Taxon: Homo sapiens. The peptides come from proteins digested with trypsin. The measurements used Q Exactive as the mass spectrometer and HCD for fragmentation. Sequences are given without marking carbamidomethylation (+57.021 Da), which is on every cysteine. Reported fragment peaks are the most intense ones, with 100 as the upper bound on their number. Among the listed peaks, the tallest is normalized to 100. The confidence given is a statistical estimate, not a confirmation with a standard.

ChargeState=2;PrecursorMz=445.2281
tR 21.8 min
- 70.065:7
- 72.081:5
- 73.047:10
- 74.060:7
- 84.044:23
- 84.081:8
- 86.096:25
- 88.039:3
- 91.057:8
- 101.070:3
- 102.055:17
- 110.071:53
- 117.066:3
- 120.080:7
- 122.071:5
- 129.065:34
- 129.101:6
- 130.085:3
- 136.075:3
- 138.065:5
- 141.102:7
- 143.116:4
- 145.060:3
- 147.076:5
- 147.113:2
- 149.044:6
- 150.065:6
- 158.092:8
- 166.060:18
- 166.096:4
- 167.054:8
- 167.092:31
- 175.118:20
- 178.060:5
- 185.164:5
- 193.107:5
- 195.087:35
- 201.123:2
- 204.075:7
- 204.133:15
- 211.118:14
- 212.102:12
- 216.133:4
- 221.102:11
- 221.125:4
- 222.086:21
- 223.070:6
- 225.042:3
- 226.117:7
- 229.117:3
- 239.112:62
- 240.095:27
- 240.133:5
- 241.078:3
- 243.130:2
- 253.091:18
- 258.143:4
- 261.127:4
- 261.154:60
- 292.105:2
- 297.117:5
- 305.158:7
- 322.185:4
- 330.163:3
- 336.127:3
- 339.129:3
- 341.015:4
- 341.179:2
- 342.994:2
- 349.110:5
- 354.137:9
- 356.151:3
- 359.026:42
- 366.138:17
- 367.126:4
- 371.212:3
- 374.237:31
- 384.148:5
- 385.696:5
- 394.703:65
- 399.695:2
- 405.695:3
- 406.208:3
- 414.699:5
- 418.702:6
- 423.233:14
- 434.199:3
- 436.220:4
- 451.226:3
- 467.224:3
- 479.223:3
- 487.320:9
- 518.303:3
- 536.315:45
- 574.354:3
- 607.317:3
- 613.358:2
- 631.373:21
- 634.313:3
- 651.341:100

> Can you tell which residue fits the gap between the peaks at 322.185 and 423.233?
A gap of 101.048 fits threonine (T), residue mass 101.048.

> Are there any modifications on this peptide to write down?
Modifications to report: none.

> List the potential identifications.
THDLTFR
Confidence: 0.99

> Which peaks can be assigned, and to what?
a1 74.060
imm. L/I 86.096
imm. D 88.039
imm. H 110.071
imm. F 120.080
y1-NH3 158.092
y1 175.118
internal DL-CO 201.123
a2 211.118
b2-H2O 221.102
internal DL 229.117
b2 239.112
internal HD 253.091
y2-NH3 305.158
y2 322.185
internal DLT 330.163
b3-H2O 336.127
b3 354.137
y6-H2O++ 385.696
y6++ 394.703
y3-NH3 406.208
y3 423.233
precursor-H2O++ 436.220
b4 467.224
y4-H2O 518.303
y4 536.315
y5-NH3 634.313
y5 651.341

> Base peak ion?
m/z 651.341: y5, the last 5 residues (DLTFR), charge 1+.

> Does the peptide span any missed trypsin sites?
None.

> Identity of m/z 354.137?
m/z 354.137 is labelled b3, which refers to the first 3 residues (THD), charge 1+.